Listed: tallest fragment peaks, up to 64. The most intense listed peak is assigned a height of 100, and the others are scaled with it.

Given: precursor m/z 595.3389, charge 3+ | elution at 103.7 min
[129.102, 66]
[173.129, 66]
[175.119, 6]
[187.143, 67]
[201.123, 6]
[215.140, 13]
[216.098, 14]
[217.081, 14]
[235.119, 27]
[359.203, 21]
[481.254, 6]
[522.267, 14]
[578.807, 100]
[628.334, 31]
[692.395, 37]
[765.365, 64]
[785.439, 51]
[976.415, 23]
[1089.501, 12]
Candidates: {"TLSVKVPAGVDTGDRIR": "90%"}
PTMs: none
Molecular formula: C76H134N24O25
Calculated monoisotopic mass: 1782.9952 Da
Intensity explained: 65%
Backbone bonds with an ion: 6 of 16
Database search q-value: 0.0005
Protein match: Chaperone protein DnaJ (dnaJ, Q88DU3)
Organism: Pseudomonas putida
Residues whose order the peaks leave open: T1-L2, S3-V4, P7-D11, T12-I16
What each peak is:
[129.102, 66] ?
[173.129, 66] int(LS-CO)
[175.119, 6] y1
[187.143, 67] a2
[201.123, 6] int(LS)
[215.140, 13] b2
[216.098, 14] ?
[217.081, 14] int(DT)
[235.119, 27] ?
[359.203, 21] y6(2+)
[481.254, 6] ?
[522.267, 14] ?
[578.807, 100] y11(2+)
[628.334, 31] y12(2+)
[692.395, 37] y13(2+)
[765.365, 64] ?
[785.439, 51] y15(2+)
[976.415, 23] ?
[1089.501, 12] ?

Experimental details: The sample material stems from Pseudomonas putida KT2440. Recorded for this sample: strain: PaW85 (KT2440 isogenic); material: whole cells; genotype: wild type; medium: M9 glucose + casamino acids; time: mid-log phase. Proteins were subjected to digestion with trypsin. Mass spectrometer used: LTQ Orbitrap XL.